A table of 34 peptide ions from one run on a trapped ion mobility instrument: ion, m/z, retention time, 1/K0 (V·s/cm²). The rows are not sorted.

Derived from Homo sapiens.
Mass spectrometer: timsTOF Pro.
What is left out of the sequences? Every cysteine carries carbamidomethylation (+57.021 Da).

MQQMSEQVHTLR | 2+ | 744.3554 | 30.5 min | 1.049
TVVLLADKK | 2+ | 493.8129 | 28.1 min | 0.860
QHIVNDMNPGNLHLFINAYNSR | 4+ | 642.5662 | 67.5 min | 0.895
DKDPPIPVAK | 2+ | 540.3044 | 30.5 min | 0.850
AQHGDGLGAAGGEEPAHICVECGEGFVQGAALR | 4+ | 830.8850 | 60.6 min | 1.062
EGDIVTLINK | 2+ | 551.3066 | 53.9 min | 0.872
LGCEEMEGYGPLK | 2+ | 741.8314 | 51.6 min | 1.005
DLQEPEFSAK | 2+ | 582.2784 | 43.2 min | 0.898
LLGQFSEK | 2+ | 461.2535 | 37.2 min | 0.831
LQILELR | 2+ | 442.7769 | 59.4 min | 0.820
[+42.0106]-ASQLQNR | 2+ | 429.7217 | 26.3 min | 0.788
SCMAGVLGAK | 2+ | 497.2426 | 35.7 min | 0.837
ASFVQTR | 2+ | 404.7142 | 20.5 min | 0.774
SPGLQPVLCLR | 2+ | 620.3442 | 61.0 min | 0.945
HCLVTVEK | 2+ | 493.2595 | 21.6 min | 0.837
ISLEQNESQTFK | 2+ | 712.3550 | 41.8 min | 0.987
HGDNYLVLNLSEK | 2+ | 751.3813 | 53.7 min | 1.022
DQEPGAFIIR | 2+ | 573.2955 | 55.9 min | 0.903
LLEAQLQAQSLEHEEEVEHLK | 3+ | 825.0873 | 57.3 min | 1.054
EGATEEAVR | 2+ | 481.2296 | 14.9 min | 0.807
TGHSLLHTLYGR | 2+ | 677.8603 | 34.9 min | 0.997
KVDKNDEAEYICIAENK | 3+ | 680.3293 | 39.2 min | 0.877
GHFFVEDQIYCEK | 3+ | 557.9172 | 52.0 min | 0.838
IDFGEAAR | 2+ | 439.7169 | 35.6 min | 0.808
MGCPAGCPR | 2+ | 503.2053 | 18.2 min | 0.823
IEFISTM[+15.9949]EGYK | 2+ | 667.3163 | 50.3 min | 0.953
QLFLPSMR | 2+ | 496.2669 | 59.5 min | 0.843
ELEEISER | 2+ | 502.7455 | 29.9 min | 0.835
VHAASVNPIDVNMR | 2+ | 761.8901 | 42.5 min | 1.022
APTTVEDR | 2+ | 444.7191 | 12.2 min | 0.782
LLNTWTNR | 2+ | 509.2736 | 39.0 min | 0.853
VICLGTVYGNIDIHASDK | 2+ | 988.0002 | 65.7 min | 1.267
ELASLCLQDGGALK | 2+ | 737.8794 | 58.8 min | 1.027
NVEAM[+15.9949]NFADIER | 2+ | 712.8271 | 46.6 min | 0.980